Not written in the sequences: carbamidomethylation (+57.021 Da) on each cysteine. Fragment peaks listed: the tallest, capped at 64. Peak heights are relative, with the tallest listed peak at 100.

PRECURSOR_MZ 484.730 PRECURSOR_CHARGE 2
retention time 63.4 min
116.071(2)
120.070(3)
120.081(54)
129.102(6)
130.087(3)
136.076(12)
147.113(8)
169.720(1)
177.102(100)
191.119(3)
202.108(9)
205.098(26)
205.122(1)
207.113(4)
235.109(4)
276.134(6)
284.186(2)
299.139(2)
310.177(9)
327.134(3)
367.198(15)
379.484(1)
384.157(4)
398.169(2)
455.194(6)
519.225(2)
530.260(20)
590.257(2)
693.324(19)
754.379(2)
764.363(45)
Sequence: GFAYYGYK - 0.99
Mods: none | Chemical formula: C49H61N9O12 | Calculated monoisotopic mass: 967.4440 Da | Bond coverage: 6 of 7 | Protein: Neuroligin-4, X-linked (BV898_11261, A0A1W0WH62) | Protein positions: 69-76 | Precursor neutral mass: 967.445 Da
Peak identities:
Imm-F 120.081
y1-H2O 129.102
y1-NH3 130.087
Imm-Y 136.076
y1 147.113
a2 177.102
b2 205.098
int(AY-CO) 207.113
int(AY) 235.109
b3 276.134
int(YY-CO) 299.139
y2 310.177
int(YY) 327.134
y3 367.198
int(YYG) 384.157
int(AYY) 398.169
int(AYYG) 455.194
y4 530.260
y5 693.324
y6 764.363

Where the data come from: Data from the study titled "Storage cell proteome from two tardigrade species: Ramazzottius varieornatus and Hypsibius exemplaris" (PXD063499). The study's record names Ramazzottius varieornatus and Hypsibius exemplaris. The sample: material: storage cells; treatment: starved 48 h. Cleaved with trypsin. Tandem mass spectra were obtained on Orbitrap Exploris 480 by means of HCD fragmentation.